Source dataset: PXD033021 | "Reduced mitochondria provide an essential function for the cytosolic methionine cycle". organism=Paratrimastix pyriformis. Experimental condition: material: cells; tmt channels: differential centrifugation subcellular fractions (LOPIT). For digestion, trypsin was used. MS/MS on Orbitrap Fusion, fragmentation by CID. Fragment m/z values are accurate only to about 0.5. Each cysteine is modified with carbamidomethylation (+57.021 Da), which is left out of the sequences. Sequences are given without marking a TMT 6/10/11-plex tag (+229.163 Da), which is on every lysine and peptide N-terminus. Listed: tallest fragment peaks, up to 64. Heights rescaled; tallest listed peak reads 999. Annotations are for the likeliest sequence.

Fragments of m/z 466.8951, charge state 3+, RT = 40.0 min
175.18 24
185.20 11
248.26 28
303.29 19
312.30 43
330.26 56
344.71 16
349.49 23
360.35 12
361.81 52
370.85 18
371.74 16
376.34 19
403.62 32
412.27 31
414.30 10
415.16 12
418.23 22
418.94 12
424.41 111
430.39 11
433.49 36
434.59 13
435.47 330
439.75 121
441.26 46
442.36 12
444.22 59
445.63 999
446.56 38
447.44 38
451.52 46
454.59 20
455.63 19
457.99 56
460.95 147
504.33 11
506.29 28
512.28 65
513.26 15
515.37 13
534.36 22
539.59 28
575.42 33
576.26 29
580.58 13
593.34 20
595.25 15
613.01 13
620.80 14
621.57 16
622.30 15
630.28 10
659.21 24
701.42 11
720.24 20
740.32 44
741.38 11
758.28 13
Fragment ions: 175.18 y1 | 312.30 y2 | 330.26 y5²⁺ | 403.62 y6²⁺ | 435.47 b5-H2O²⁺ | 441.26 y3 | 442.36 y3 iso1 | 444.22 b5²⁺ | 447.44 y7²⁺ | 460.95 p-H2O³⁺ | 506.29 b2 | 512.28 y4 | 513.26 y4 iso1 | 575.42 b3-H2O | 593.34 b3 | 740.32 b4 | 741.38 b4 iso1
Proposed sequence: LYSM(ox)M(ox)AEHR (0.99)
Calculated monoisotopic mass: 1397.6634 Da
Precursor error: +0.0 ppm
Explained intensity: 33%
Bond coverage: 7 of 8
Order not fixed by the main ion series: L1-Y2